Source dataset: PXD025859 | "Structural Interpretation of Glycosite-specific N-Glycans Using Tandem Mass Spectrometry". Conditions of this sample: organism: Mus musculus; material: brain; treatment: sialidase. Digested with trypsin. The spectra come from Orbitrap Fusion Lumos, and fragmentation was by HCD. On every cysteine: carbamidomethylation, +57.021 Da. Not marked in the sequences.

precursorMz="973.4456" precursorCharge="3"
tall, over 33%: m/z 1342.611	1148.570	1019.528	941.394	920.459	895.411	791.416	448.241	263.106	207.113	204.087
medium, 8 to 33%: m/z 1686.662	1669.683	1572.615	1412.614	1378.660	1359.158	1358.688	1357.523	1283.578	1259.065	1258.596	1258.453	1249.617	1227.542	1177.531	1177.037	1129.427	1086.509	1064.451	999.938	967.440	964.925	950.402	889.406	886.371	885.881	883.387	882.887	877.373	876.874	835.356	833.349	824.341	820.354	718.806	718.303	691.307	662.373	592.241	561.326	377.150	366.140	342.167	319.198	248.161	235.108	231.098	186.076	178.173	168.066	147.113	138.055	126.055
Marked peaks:
- 147.11: y1
- 248.16: y2
- 319.20: y3
- 448.24: y4
- 561.33: y5
- 662.37: y6
- 791.42: y7
- 920.46: y8
- 1019.53: y9
- 1148.57: y10
- 1249.62: y11
- 1378.66: y12
- 1177.04: y20 2+
- 1342.61: y23 2+
- 895.41: y23 3+
- 235.11: b2
- 835.36: b14 2+
- 885.88: b15 2+
- 950.40: b16 2+
- 999.94: b17 2+
- 1064.45: b18 2+
- 876.87: b15-H2O 2+
- 877.37: b15-NH3 2+
- 941.39: b16-H2O 2+
- 1227.54: b21-NH3 2+
- 207.11: a2
- 967.44: prec-H2O 3+
- 231.10: int Q(deam)T
- 1177.53: y20 2+ 13C
Best candidate: SFPAYYTSHVQ(deam)EEQ(deam)TEVEETIEATK, 90%
Mods: deamidation on Q11 and deamidation on Q14
Calculated mass: 2917.3029 Da
Precursor mass error: +4.1 ppm
Intensity explained: 54%
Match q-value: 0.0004
Source protein: Neurofilament light polypeptide (Nefl, P08551)
Residues: 439-463
Species: Mus musculus